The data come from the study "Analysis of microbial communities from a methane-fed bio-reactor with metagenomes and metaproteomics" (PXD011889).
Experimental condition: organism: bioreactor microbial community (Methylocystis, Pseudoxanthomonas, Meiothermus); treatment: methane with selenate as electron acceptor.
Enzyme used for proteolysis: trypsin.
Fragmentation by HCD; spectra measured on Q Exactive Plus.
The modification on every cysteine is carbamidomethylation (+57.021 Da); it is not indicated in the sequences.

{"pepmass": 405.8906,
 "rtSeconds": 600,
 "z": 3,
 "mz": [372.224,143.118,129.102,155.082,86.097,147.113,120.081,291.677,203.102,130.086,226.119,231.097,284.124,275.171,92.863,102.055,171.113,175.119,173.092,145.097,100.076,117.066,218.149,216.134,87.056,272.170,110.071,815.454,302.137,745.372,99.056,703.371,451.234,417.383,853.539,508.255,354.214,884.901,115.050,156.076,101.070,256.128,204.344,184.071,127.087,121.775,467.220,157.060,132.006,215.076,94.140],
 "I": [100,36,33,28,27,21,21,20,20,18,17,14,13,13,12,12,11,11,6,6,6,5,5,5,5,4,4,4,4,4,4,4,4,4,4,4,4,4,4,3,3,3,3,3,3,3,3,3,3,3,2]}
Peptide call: VATELSKDPGAK (confident)
Molecular formula: C52H90N14O19 | Precursor mass error: -0.6 ppm | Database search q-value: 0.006 | Observed mass: 1214.650 Da
Explained peaks:
immonium L/I	86.10
immonium E	102.06
int. PG-CO	127.09
y1-H2O	129.10
y1-NH3	130.09
a2	143.12
int. AT-CO	145.10
y1	147.11
int. PG	155.08
b2	171.11
int. AT	173.09
int. TE-CO	203.10
int. SK	216.13
y2	218.15
int. PGA	226.12
int. TE	231.10
y3	275.17
y4-H2O	354.21
y4	372.22
y8	815.45